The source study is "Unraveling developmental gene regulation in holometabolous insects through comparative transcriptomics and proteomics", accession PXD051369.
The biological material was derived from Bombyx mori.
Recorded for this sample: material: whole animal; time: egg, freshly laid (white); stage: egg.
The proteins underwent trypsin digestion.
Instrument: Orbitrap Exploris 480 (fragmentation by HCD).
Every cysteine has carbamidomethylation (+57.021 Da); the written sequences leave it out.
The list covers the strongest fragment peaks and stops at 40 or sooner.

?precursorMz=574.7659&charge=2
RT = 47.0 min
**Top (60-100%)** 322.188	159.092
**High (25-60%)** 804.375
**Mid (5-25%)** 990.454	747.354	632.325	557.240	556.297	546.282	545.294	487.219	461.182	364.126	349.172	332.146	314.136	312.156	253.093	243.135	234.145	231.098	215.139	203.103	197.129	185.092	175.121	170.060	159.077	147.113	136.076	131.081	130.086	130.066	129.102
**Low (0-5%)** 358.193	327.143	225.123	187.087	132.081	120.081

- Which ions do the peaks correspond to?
  * 159.092 = Imm-W
* 804.375 = y8
* 234.145 = y2
* 545.294 = y5
* 129.102 = y1-H2O
* 632.325 = y6
* 185.092 = int SP
* 147.113 = y1
* 349.172 = y3
* 487.219 = y9-NH3²⁺
* 332.146 = y3-NH3
* 747.354 = y7
* 312.156 = int PVD
* 131.081 = a2
* 197.129 = int PV
* 130.086 = y1-NH3
* 990.454 = y9
* 159.077 = b2
* 327.143 = b3-H2O

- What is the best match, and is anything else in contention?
  1. GTWGDSPVDSK 0.99